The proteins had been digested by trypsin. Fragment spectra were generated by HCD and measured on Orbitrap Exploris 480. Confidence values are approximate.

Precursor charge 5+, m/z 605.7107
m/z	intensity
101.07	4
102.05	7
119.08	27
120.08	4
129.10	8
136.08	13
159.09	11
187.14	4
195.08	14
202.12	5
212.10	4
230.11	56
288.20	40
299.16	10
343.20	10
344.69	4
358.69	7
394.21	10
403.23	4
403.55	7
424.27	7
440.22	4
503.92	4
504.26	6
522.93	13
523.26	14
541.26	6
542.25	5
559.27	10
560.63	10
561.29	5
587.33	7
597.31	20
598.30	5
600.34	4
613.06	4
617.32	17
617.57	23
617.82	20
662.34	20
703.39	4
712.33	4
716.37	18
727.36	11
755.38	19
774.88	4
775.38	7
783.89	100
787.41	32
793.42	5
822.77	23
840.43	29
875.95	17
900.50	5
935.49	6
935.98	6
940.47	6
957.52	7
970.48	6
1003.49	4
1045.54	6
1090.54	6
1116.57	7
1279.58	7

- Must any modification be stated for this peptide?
  No modifications to list.

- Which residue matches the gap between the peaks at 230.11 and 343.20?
  The gap amounts to 113.09; the matching residue is leucine or isoleucine (L/I) at residue mass 113.08.

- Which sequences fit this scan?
  TQLTDPRAVYEALGWDVRQIDGHDIR [confident, 99%]

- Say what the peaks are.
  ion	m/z
y2	288.20
y3	403.23
y3^2+	202.12
y5	597.31
y5^2+	299.16
y6	712.33
y10^3+	403.55
y11^2+	662.34
y12^2+	755.38
y12^3+	503.92
y13^2+	783.89
y13^3+	522.93
y14^2+	840.43
y14^3+	560.63
y15^2+	875.95
y16^2+	940.47
b2	230.11
b3	343.20
b5	559.27
y4-17	523.26
y13-18^2+	774.88
y13-17^2+	775.38
b2-18	212.10
b5-18	541.26
b5-17	542.25
internal-PRAV	424.27
internal-PRAVY	587.33
internal-PRAVYE	716.37
imm(Q)	101.07
imm(E)	102.05
imm(Y)	136.08
imm(W)	159.09
y12^3+ isotope	504.26

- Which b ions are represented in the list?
  b2, b3 and b5.

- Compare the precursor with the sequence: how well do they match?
  Theoretical m/z = 605.7115, thus error = -1.4 ppm.

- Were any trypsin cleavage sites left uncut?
  n = 2; after R7 and R18.